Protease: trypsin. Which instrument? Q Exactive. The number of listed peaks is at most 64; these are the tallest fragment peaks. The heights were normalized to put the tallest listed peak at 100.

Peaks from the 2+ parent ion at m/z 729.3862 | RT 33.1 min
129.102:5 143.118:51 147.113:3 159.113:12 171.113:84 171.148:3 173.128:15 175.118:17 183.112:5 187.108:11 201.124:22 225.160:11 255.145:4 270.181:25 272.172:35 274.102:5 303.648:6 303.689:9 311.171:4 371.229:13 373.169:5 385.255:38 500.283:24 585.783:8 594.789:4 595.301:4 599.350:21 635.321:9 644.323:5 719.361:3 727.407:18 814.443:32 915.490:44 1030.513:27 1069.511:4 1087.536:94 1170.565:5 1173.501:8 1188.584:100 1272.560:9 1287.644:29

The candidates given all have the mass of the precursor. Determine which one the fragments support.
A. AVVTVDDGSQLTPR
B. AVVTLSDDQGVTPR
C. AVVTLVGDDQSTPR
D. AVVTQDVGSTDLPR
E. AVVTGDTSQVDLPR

Answer: E
b and y ion matches: 10 for A, 10 for B, 10 for C, 12 for D and 17 for E.

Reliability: 99%
Annotated peaks:
m/z 143.118: a2
m/z 171.113: b2
m/z 173.128: internal VT-CO
m/z 175.118: y1
m/z 183.112: internal VT-H2O
m/z 201.124: internal VT
m/z 255.145: y2-NH3
m/z 270.181: b3
m/z 272.172: y2
m/z 274.102: internal TGD
m/z 371.229: b4
m/z 373.169: internal VTGD
m/z 385.255: y3
m/z 500.283: y4
m/z 585.783: y11-H2O²⁺
m/z 594.789: y11²⁺
m/z 599.350: y5
m/z 635.321: y12-H2O²⁺
m/z 644.323: b7
m/z 727.407: y6
m/z 814.443: y7
m/z 915.490: y8
m/z 1030.513: y9
m/z 1087.536: y10
m/z 1170.565: y11-H2O
m/z 1188.584: y11
m/z 1287.644: y12